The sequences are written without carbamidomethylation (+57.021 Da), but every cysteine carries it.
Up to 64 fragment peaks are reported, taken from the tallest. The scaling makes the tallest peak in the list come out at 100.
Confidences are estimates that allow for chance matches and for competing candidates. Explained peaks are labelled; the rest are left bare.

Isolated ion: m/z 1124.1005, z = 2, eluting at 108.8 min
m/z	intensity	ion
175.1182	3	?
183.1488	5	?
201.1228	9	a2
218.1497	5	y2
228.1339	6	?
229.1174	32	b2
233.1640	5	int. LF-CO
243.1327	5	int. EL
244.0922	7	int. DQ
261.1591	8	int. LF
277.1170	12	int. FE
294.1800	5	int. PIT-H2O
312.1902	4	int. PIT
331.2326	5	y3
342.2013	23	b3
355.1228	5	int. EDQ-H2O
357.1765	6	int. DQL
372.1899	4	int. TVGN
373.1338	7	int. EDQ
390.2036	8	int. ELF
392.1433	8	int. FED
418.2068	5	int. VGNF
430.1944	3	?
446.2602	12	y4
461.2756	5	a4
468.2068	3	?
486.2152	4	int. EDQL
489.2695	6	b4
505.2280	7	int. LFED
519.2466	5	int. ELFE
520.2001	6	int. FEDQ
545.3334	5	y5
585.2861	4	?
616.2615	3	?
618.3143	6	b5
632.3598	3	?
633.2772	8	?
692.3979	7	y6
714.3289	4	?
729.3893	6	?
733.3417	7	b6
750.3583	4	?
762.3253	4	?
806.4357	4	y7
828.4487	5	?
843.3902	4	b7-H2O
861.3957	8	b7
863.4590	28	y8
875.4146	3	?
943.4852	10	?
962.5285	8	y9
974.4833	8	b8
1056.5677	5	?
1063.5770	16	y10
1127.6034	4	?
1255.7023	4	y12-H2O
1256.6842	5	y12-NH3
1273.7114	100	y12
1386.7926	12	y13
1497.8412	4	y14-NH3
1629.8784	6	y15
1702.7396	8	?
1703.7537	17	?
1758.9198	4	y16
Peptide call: VELFEDQLPITVGNFVDLAK, secure, 99%
Matched intensity: 80%
Bond coverage: 16 of 19
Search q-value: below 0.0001
From protein: Peptidyl-prolyl cis-trans isomerase (PANT1444_LOCUS16962, A0A6T7TC19)
Organism: Phaeocystis antarctica
Observed mass: 2246.186 Da
Stretches of unproven order: V1-E2, P9-I10, A19-K20

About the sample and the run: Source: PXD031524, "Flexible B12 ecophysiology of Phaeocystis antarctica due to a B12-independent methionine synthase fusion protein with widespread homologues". Species: Phaeocystis antarctica. Protease used: trypsin. What were the spectra measured on? Q Exactive.